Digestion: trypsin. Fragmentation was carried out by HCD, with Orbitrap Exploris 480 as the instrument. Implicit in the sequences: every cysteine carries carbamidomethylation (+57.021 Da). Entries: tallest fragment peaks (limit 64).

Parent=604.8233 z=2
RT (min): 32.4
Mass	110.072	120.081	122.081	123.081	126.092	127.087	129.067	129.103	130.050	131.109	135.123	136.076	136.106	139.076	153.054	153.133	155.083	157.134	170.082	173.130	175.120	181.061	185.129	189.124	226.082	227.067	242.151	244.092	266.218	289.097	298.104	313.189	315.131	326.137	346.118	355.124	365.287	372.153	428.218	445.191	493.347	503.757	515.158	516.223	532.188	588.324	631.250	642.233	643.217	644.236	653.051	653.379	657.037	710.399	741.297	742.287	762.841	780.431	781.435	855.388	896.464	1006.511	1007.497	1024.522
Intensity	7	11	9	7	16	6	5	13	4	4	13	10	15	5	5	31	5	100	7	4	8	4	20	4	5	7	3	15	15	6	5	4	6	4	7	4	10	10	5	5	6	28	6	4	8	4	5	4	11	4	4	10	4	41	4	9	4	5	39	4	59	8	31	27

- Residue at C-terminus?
  Lysine, symbol K.

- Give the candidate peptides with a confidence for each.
  AIQDAGCQVLK[Label:13C(6)] (high)

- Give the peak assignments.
  129.07 is internal-AG | 135.12 is y1-H2O+ | 136.11 is y1-NH3+ | 153.13 is y1+ | 157.13 is a2+ | 185.13 is b2+ | 242.15 is internal-IQ | 244.09 is internal-QD | 266.22 is y2+ | 289.10 is internal-CQ | 313.19 is b3+ | 315.13 is internal-QDA | 346.12 is internal-GCQ | 365.29 is y3+ | 372.15 is internal-QDAG | 428.22 is b4+ | 445.19 is internal-GCQV | 493.35 is y4+ | 503.76 is y9-H2O++ | 653.38 is y5+ | 710.40 is y6+ | 781.44 is y7+ | 896.46 is y8+ | 1006.51 is y9-H2O+ | 1007.50 is y9-NH3+ | 1024.52 is y9+